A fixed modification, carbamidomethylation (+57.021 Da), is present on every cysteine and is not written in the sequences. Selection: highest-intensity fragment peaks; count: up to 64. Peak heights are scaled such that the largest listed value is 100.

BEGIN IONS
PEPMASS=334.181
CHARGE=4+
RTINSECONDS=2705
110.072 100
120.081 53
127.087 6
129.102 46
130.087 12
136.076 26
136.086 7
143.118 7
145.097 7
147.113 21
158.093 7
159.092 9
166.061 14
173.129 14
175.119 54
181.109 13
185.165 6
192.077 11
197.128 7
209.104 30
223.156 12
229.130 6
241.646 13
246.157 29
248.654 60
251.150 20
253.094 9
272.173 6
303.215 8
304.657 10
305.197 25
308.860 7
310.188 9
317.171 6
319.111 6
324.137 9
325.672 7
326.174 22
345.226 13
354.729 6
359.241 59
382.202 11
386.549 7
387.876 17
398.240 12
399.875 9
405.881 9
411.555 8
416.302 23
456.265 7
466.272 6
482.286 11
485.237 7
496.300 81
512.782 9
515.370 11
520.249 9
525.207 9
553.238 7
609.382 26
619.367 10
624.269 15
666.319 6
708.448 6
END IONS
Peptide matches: unidentified
Neutral mass: 1332.695 Da

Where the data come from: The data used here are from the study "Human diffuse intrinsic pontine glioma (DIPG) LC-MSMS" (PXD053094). This sample is of Homo sapiens origin. Whole-cell lysates of DIPG cells immunoprecipitated with anti-Flag affinity gel, eluates run on SDS-PAGE, Coomassie-stained bands excised, in-gel digested and analysed by LC-MS/MS on a Q Exactive HF; database search against human UniProt at 1% FDR. Recorded for this sample: material: anti-Flag immunoprecipitate from whole-cell lysate; extract: Flag affinity pull-down, SDS-PAGE gel bands. The peptides come from proteins digested with trypsin. Run on Q Exactive HF, fragmented with HCD.